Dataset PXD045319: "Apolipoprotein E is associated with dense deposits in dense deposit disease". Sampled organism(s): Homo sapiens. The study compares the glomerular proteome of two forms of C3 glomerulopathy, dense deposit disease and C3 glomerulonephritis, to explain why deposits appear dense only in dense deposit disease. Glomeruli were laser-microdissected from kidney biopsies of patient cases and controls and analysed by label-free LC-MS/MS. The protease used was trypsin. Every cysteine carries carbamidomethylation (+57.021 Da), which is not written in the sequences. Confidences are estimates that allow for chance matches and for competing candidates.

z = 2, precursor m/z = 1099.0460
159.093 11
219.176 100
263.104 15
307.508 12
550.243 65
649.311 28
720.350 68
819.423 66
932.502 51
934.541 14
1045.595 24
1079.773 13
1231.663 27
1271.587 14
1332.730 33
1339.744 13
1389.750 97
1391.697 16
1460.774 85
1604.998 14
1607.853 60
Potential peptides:
- FDAQQFAGTWLLVAVGSACR (confidence 99%)
Formula: C99H149N27O28S
Precursor mass error: -0.5 ppm
Bonds covered: 12 of 19
From protein: Complement component C8 gamma chain (C8G, P07360)
Residues: 42-61
Measured neutral mass: 2196.077 Da
Cleavage: one end was not made by the enzyme
Fragment annotation:
159.093 11 imm. W
219.176 100 ?
263.104 15 b2
307.508 12 ?
550.243 65 y5
649.311 28 y6
720.350 68 y7
819.423 66 y8
932.502 51 y9
934.541 14 ?
1045.595 24 y10
1079.773 13 ?
1231.663 27 y11
1271.587 14 ?
1332.730 33 y12
1339.744 13 ?
1389.750 97 y13
1391.697 16 ?
1460.774 85 y14
1604.998 14 ?
1607.853 60 y15